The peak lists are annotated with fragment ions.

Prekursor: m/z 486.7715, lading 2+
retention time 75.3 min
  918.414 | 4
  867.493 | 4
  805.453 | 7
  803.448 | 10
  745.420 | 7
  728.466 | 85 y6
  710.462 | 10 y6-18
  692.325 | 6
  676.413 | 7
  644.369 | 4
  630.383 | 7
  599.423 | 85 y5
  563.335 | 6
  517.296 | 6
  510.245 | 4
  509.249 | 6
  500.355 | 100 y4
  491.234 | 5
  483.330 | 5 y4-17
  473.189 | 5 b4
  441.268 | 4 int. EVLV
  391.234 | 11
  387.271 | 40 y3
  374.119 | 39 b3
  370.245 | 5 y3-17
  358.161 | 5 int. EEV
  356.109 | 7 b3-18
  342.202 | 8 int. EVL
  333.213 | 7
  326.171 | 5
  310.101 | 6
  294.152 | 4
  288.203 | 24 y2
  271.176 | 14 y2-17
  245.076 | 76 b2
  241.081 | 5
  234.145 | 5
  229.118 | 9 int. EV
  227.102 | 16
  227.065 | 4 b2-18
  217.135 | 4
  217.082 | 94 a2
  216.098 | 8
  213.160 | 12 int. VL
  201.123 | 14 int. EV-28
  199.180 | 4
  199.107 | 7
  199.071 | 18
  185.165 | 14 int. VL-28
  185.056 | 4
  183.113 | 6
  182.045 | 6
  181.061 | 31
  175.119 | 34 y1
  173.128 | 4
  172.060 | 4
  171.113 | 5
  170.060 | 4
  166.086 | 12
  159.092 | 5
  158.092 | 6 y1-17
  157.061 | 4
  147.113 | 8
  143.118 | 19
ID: DEEVLVLR
Conf.: very strong, 99%
Mods: none
Mass error: -0.3 ppm
Cleavages seen: 6 of 7
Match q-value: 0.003
Cleavage: one end was not made by the enzyme

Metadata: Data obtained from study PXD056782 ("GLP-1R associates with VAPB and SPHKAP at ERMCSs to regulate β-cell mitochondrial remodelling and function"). The sample comes from Rattus norvegicus. Experimental condition: material: beta cell line (insulinoma cells); extract: anti-FLAG co-immunoprecipitate, on-bead tryptic digest. The sample was digested using trypsin. These are HCD spectra acquired on Q Exactive.